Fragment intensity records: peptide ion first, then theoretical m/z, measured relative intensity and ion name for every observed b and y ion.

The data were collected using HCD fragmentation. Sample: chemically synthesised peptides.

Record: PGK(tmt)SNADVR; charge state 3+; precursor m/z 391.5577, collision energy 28
{274.187, 100} y2; {450.243, 75} b7^2+; {538.307, 65} y8^2+; {300.189, 20} b4^2+; {460.251, 20} y4; {509.796, 18} y7^2+; {175.119, 17} y1; {389.214, 16} y3; {256.673, 14} b3^2+; {574.294, 12} y5;
{155.081, 11} b2; {357.211, 11} b5^2+; {661.326, 11} y6; {512.339, 8} b3; {331.167, 6} y6^2+; {392.729, 5} b6^2+

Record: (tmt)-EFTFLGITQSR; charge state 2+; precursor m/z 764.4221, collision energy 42
{359.213, 100} b1; {175.119, 66} y1; {607.329, 45} b3; {754.397, 45} b4; {924.503, 45} b6; {506.281, 35} b2; {661.363, 20} y6; {262.151, 19} y2; {867.481, 17} b5; {1169.631, 15} y10;
{491.257, 14} y4; {390.210, 12} y3; {774.447, 11} y7; {921.515, 11} y8; {1022.563, 10} y9; {1037.587, 5} b7; {604.341, 4} y5; {1353.725, 4} b10; {1138.635, 1} b8

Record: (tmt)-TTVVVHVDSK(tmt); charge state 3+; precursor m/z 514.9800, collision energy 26
{433.768, 100} b6^2+; {578.335, 71} y3; {729.471, 65} b5; {677.403, 57} y4; {407.735, 44} y5^2+; {483.303, 38} b7^2+; {630.402, 23} b4; {463.308, 22} y2; {540.816, 19} b8^2+; {376.276, 9} y1;
{814.462, 9} y5; {531.334, 7} b3; {457.269, 3} y6^2+; {506.803, 2} y7^2+; {584.332, 2} b9^2+; {866.530, 2} b6

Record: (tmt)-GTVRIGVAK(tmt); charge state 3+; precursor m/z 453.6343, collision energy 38
{603.403, 100} y4; {447.313, 92} y2; {376.276, 61} y1; {322.208, 33} b4^2+; {388.239, 31} b2; {487.308, 29} b3; {716.487, 22} y5; {546.381, 18} y3; {486.332, 8} y7^2+; {407.261, 6} b6^2+;
{492.314, 6} b8^2+; {536.856, 6} y8^2+; {287.192, 4} b1; {436.798, 4} y6^2+; {456.795, 4} b7^2+; {643.409, 2} b4

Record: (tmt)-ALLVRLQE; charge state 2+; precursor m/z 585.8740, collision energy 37
{527.375, 100} b3; {414.291, 84} b2; {391.776, 66} b5^2+; {512.347, 52} b7^2+; {301.207, 47} b1; {626.444, 43} b4; {870.541, 33} y7; {757.457, 16} y6; {276.119, 12} y2; {644.373, 12} y5;
{448.318, 9} b6^2+; {545.304, 9} y4; {148.060, 5} y1; {389.203, 5} y3

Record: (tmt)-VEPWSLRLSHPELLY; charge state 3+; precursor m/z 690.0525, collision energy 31
{717.906, 100} b10^2+; {830.954, 19} b12^2+; {887.496, 12} b13^2+; {295.165, 6} y2; {649.377, 6} b9^2+; {458.281, 5} b2; {634.345, 5} y5; {182.081, 4} y1; {329.239, 3} b1; {549.319, 3} b7^2+;
{944.038, 1} b14^2+

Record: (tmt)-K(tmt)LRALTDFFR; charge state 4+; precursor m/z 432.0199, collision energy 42
{469.256, 100} y3; {175.119, 93} y1; {419.608, 82} b7^3+; {322.187, 37} y2; {628.908, 36} b7^2+; {294.218, 35} b1^2+; {350.760, 34} b2^2+; {584.283, 31} y4; {286.209, 25} b3^3+; {685.330, 24} y5;
{869.452, 10} y7; {798.414, 7} y6; {428.810, 6} b3^2+; {571.395, 6} b6^2+; {517.654, 5} b9^3+; {381.266, 4} b6^3+; {464.329, 4} b4^2+; {309.888, 2} b4^3+; {569.822, 2} y9^2+; {347.583, 1} b5^3+;
{587.428, 1} b1

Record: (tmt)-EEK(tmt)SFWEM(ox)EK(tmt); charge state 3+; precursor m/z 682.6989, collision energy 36
{697.871, 100} b7^2+; {633.350, 91} b6^2+; {540.310, 81} b5^2+; {376.276, 51} y1; {505.318, 38} y2; {466.776, 37} b4^2+; {359.213, 27} b1; {488.255, 26} b2; {423.260, 22} b3^2+; {652.354, 18} y3;
{1670.814, 16} b9; {1079.614, 15} b5; {781.396, 12} y4; {835.910, 11} b9^2+; {1394.736, 11} b7; {967.476, 10} y5; {932.545, 9} b4; {771.389, 6} b8^2+; {779.921, 6} y8^2+; {844.442, 6} y9^2+;
{1265.693, 6} b6; {845.513, 4} b3; {1201.576, 4} y7; {484.241, 2} y5^2+; {1114.544, 2} y6

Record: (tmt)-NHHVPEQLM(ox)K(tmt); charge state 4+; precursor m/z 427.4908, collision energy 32
{376.276, 100} y1; {717.399, 98} b4; {359.203, 79} b4^2+; {309.669, 68} b3^2+; {481.272, 64} b2; {523.311, 59} y2; {618.331, 49} b3; {472.251, 46} b6^2+; {536.280, 36} b7^2+; {344.213, 10} b1;
{315.170, 8} b6^3+; {407.730, 8} b5^2+; {636.395, 8} y3; {262.159, 7} y2^2+; {318.701, 7} y3^2+; {592.822, 5} b8^2+; {272.156, 4} b5^3+; {357.856, 3} b7^3+; {495.778, 2} y6^2+; {943.495, 2} b6;
{241.140, 1} b2^2+

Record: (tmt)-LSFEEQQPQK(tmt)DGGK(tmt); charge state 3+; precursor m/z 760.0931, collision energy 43
{490.319, 100} y3; {343.254, 63} b1; {430.286, 60} b2; {706.397, 55} b4; {835.440, 43} b5; {577.355, 33} b3; {605.346, 30} y4; {594.361, 29} y7^2+; {963.498, 22} b6; {376.276, 20} y1;
{1187.715, 14} y7; {433.297, 12} y2; {1091.557, 12} b7; {962.604, 6} y5; {481.805, 5} y5^2+; {545.835, 3} y6^2+; {894.980, 3} b11^2+; {786.941, 2} y10^2+; {851.462, 2} y11^2+; {968.512, 2} y13^2+;
{1090.662, 2} y6